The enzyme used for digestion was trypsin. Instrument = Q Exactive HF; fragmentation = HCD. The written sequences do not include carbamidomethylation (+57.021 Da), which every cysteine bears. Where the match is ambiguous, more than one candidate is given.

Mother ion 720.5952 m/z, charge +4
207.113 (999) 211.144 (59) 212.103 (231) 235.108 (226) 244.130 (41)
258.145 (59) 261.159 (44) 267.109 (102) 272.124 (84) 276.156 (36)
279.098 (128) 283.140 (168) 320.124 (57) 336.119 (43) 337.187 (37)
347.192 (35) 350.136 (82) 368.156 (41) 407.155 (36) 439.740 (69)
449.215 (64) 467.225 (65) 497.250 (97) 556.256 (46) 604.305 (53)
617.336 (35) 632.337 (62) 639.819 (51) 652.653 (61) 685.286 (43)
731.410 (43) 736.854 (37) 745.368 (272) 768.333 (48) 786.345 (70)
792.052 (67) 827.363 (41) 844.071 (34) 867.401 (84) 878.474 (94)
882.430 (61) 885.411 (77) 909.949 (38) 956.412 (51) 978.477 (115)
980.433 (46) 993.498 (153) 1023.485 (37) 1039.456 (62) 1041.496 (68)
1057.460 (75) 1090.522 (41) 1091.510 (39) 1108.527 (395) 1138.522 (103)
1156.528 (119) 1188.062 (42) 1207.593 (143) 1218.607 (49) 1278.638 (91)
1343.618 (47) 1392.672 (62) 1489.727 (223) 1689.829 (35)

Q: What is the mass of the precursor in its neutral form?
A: 2878.352 Da, from (m/z − 1.00728) × 4.

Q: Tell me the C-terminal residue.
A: Lysine, i.e. K.

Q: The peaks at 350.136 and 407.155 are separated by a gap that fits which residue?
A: Difference 57.019, in line with glycine (G) (residue mass 57.021).

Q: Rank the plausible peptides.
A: {"AYDGVGDFVHETVPNAVDDFVREAEK": 0.99}

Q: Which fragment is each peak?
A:
a(2) 207.113
internal PN 212.103
b(2) 235.108
y(2)-H2O 258.145
internal HE 267.109
internal DGV 272.124
y(2) 276.156
internal YD 279.098
internal PNA 283.140
internal GDF 320.124
internal YDG 336.119
y(3) 347.192
b(3) 350.136
internal HET 368.156
b(4) 407.155
y(7)++ 439.740
internal VHET 467.225
y(8)++ 497.250
y(10)++ 604.305
y(5) 632.337
y(11)++ 639.819
y(17)+++ 652.653
y(6) 731.410
y(13)-NH3++ 736.854
y(13)++ 745.368
y(21)+++ 792.052
y(23)+++ 844.071
y(7) 878.474
y(24)+++ 882.430
y(16)++ 909.949
y(17)++ 978.477
y(8) 993.498
y(9)-H2O 1090.522
y(9)-NH3 1091.510
y(9) 1108.527
y(10) 1207.593
y(11) 1278.638
y(12) 1392.672
y(13) 1489.727
y(15) 1689.829

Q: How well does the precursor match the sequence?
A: The error is +3.7 ppm relative to the theoretical m/z of 720.5925.